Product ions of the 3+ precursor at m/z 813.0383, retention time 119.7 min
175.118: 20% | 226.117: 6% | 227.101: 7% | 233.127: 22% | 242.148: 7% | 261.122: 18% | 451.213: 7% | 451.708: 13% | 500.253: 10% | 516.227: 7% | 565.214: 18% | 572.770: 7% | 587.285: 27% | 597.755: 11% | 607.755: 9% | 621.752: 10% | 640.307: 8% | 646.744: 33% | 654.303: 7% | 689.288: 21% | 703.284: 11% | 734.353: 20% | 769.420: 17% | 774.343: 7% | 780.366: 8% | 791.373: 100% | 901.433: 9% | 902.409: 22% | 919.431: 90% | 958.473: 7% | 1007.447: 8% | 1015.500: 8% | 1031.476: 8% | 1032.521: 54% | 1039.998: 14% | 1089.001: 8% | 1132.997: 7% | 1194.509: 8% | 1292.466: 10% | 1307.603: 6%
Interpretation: YPYSSRS[+79.9663]QENILQGFSTSHR, 45% / YPYSS[+79.9663]RSQENILQGFSTSHR, 30% / YPYS[+79.9663]SRSQENILQGFSTSHR, 25%
Precursor neutral mass: 2436.093 Da
Fragment annotation (top candidate): y7 = 791.373; y8 = 919.431; y9 = 1032.521; b10++ = 646.744; y5 = 587.285; a2 = 233.127; y8-NH3 = 902.409; y1 = 175.118; y6 = 734.353; b2 = 261.122; y18-H3PO4++ = 1039.998; y8-NH3++ = 451.708; b11++ = 703.284; b10-H3PO4++ = 597.755; y4 = 500.253; y17++ = 1007.447; parent-H3PO4+++ = 780.366; b10-H3PO4 = 1194.509; b11-H3PO4++ = 654.303; y8-H2O++ = 451.213; y7-NH3 = 774.343; int(LQ) = 242.148; y17-H3PO4++ = 958.473; b11-H3PO4 = 1307.603

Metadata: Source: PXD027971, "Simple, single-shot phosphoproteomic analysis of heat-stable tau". The study covers Macaca mulatta and Rattus norvegicus. Conditions of this sample: material: dorsolateral prefrontal cortex; time: 25.3 years of age; age group: aged; extract: heat-stable fraction, TiO2 phosphopeptide enrichment. The protease used was trypsin. The mass spectrometer used for acquisition was Q Exactive.